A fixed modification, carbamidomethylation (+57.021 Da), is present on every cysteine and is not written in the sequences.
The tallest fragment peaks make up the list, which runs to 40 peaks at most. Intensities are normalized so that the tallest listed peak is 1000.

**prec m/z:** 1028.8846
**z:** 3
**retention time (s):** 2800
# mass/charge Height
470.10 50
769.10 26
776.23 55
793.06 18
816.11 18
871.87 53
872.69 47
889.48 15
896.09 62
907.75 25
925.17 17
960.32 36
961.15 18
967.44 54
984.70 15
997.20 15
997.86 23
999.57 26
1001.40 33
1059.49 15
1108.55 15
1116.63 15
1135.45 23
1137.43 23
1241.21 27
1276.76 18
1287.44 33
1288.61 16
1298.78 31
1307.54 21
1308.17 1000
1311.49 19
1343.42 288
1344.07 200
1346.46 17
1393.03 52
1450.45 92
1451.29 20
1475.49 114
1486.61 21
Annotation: y24++ (1308.17); y25++ +A (1343.42); y27++ +DV (1450.45); y28++ +A (1486.61); b5 (470.10)
First choice: LADVAPTM(ox)LDLLNVEKPAEMTGESLIVKA (tentative); or LADVAPTMLDLLNVEKPAEM(ox)TGESLIVKA (speculative)
Positional isomers that this scan does not fully resolve.

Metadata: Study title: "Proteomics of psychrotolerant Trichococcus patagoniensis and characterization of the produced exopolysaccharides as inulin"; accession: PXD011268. Material from Trichococcus patagoniensis was analysed. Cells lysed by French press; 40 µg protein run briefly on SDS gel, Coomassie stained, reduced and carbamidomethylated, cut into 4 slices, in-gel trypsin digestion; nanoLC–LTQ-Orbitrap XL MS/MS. Digest: trypsin. Fragmentation | CID. The fragment scans are low resolution (about ±0.5 m/z).